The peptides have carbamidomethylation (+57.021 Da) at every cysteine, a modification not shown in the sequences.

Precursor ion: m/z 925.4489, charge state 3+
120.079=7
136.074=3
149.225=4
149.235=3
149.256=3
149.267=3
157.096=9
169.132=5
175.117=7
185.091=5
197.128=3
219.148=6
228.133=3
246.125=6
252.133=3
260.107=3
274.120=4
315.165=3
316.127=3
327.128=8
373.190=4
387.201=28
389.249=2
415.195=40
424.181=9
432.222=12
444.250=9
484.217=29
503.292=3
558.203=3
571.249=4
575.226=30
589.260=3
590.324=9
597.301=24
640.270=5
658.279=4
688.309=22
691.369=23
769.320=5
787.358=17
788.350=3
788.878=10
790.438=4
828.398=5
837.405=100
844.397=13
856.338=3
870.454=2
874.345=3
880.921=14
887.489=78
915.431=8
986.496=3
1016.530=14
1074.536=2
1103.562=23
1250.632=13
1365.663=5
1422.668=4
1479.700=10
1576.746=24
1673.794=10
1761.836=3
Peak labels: 175.12 -> y1 +R; 389.25 -> y3 +TL; 503.29 -> y4 +N; 590.32 -> y5 +S; 691.37 -> y6 +T; 790.44 -> y7 +V; 887.49 -> y8 +P; 444.25 -> y8^2+; 1016.53 -> y9 +E; 1103.56 -> y10 +S; 1250.63 -> y11 +F; 1365.66 -> y12 +D; 1422.67 -> y13 +G; 1479.70 -> y14 +G; 1576.75 -> y15 +P; 788.88 -> y15^2+; 1673.79 -> y16 +P; 837.41 -> y16^2+; 880.92 -> y17^2+ +S; 316.13 -> b3 +(pyro)-QGF; 415.20 -> b4 +V; 575.23 -> b5 +C; 688.31 -> b6 +I; 844.40 -> b8 +VG; 915.43 -> b9 +A; 870.45 -> y8-17; 828.40 -> y16-18^2+; 558.20 -> b5-17; 387.20 -> a4; 157.10 -> VG internal; 169.13 -> PV-28 internal; 185.09 -> SP internal; 197.13 -> PV internal; 228.13 -> VGA internal; 246.13 -> CI-28 internal; 252.13 -> PPG internal; 260.11 -> VC internal; 274.12 -> CI internal; 315.17 -> GAVS internal; 327.13 -> PGGD internal; 373.19 -> VCI internal; 424.18 -> PPGGD internal; 571.25 -> PPGGDF internal; 120.08 -> imm F
Candidates, best first: {"(pyro)-QGFVCIVGAVSPPGGDFSEPVTSNTLR": "99%"}
Mods: cyclisation to pyroglutamate on the N-terminus
Calculated mass: 2773.3381 Da
Precursor error: -4.8 ppm
Bond coverage: 22 of 26
Source protein: A-type ATP synthase subunit A (atpA, Q6LYE7)
Location: 381-407
Taxon: Methanococcus maripaludis

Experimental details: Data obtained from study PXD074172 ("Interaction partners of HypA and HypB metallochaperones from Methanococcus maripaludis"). This sample is of Methanococcus maripaludis origin. Digestion enzyme: trypsin. Instrument used: Orbitrap Fusion Lumos.